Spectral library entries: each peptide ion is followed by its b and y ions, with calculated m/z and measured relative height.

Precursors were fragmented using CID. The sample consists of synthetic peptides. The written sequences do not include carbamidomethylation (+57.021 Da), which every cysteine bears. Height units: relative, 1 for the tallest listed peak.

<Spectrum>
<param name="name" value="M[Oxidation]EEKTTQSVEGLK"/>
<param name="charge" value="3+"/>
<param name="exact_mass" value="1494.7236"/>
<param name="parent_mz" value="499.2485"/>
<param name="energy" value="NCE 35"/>
<mzs>147.113 159.113 260.197 267.615 273.168 277.085 316.684 317.218 318.139 368.663 380.714 406.128 431.237 432.692 446.261 476.208 481.761 525.742 534.223 545.329 545.809 590.264 610.330 618.774 632.361 635.271 674.851 675.316 736.318 760.420 861.468 864.377 951.409 962.515 1050.477 1090.610 1179.520 1219.653 1236.541</mzs>
<intensities>0.029 0.018 0.042 0.004 0.033 0.090 0.066 0.200 0.081 0.101 0.055 0.282 0.063 0.145 0.378 0.201 0.586 0.051 0.031 0.339 0.339 0.043 0.699 0.083 1.000 0.088 0.287 0.287 0.090 0.187 0.021 0.037 0.021 0.034 0.003 0.002 0.002 0.001 0.004</intensities>
<ion>"y1" "y3(2+)" "y2" "b4(2+)" "y5(2+)" "b2" "y6(2+)" "y3" "b5(2+)" "b6(2+)" "y7(2+)" "b3" "y8(2+)" "b7(2+)" "y4" "b8(2+)" "y9(2+)" "b9(2+)" "b4" "y5" "y10(2+)" "b10(2+)" "y11(2+)" "b11(2+)" "y6" "b5" "y12(2+)" "b12(2+)" "b6" "y7" "y8" "b7" "b8" "y9" "b9" "y10" "b10" "y11" "b11"</ion>
</Spectrum>

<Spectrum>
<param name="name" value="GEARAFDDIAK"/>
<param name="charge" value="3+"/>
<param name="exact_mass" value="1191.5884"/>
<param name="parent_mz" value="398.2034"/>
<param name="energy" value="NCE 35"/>
<mzs>147.113 166.121 187.071 207.608 218.150 223.634 243.127 258.108 281.148 316.661 331.234 354.682 374.175 390.200 414.210 431.688 446.261 468.251 485.247 488.230 503.769 523.749 561.288 568.291 632.315 708.356 747.342 779.393 862.369</mzs>
<intensities>0.008 0.002 0.133 0.003 0.011 0.005 0.004 0.008 0.011 0.041 0.025 0.017 0.029 0.011 0.015 0.014 0.043 0.049 0.011 0.017 1.000 0.007 0.095 0.008 0.007 0.007 0.002 0.002 0.003</intensities>
<ion>"y1" "y3(2+)" "b2" "b4(2+)" "y2" "y4(2+)" "b5(2+)" "b3" "y5(2+)" "b6(2+)" "y3" "y6(2+)" "b7(2+)" "y7(2+)" "b4" "b8(2+)" "y4" "y8(2+)" "b5" "b9(2+)" "y9(2+)" "b10(2+)" "y5" "y10(2+)" "b6" "y6" "b7" "y7" "b8"</ion>
</Spectrum>

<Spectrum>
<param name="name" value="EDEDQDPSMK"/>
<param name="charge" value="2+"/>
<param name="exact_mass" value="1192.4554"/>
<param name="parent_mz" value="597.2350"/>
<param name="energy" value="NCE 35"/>
<mzs>245.077 278.153 289.136 353.165 365.185 374.119 410.679 462.238 475.200 489.146 532.714 577.265 617.205 705.324 732.232 820.351 829.285 916.317 949.393 1047.357 1064.420</mzs>
<intensities>0.091 0.057 0.001 0.005 0.067 0.024 0.016 1.000 0.036 0.048 0.015 0.766 0.045 0.199 0.202 0.227 0.006 0.003 0.091 0.037 0.007</intensities>
<ion>"b2" "y2" "y5(2+)" "y6(2+)" "y3" "b3" "y7(2+)" "y4" "y8(2+)" "b4" "y9(2+)" "y5" "b5" "y6" "b6" "y7" "b7" "b8" "y8" "b9" "y9"</ion>
</Spectrum>

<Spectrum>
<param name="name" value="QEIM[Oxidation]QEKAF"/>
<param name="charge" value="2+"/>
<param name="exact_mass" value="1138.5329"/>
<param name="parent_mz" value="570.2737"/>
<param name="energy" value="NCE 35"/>
<mzs>166.086 237.123 258.108 365.218 371.193 385.181 441.723 452.216 487.734 494.261 506.244 518.228 622.320 646.286 769.355 775.329 882.439 903.424 974.461 1011.482</mzs>
<intensities>0.275 0.514 0.125 0.683 0.096 0.163 0.268 0.080 1.000 0.292 0.087 0.110 0.481 0.052 0.367 0.216 0.342 0.201 0.063 0.029</intensities>
<ion>"y1" "y2" "b2" "y3" "b3" "y6(2+)" "y7(2+)" "b7(2+)" "b8(2+)" "y4" "y8(2+)" "b4" "y5" "b5" "y6" "b6" "y7" "b7" "b8" "y8"</ion>
</Spectrum>

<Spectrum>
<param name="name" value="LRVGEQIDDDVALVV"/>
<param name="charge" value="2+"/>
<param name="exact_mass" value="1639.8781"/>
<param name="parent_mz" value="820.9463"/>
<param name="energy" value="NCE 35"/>
<mzs>270.192 330.239 369.261 401.276 426.282 456.251 500.344 555.325 571.278 615.371 620.812 656.331 683.383 712.873 730.398 762.407 764.404 796.468 845.425 911.495 958.509 1026.521 1086.568 1141.548 1215.610 1240.617 1272.632 1311.654 1371.700 1424.738 1523.806</mzs>
<intensities>0.021 0.010 0.023 0.012 0.004 0.002 0.007 0.022 0.009 0.004 0.011 0.350 0.068 0.536 0.008 1.000 0.016 0.031 0.002 0.025 0.003 0.022 0.004 0.015 0.002 0.053 0.001 0.081 0.008 0.079 0.001</intensities>
<ion>"b2" "y3" "b3" "y4" "b4" "b8(2+)" "y5" "b5" "b10(2+)" "y6" "b11(2+)" "b12(2+)" "b6" "b13(2+)" "y7" "b14(2+)" "y14(2+)" "b7" "y8" "b8" "y9" "b9" "y10" "b10" "y11" "b11" "y12" "b12" "y13" "b13" "b14"</ion>
</Spectrum>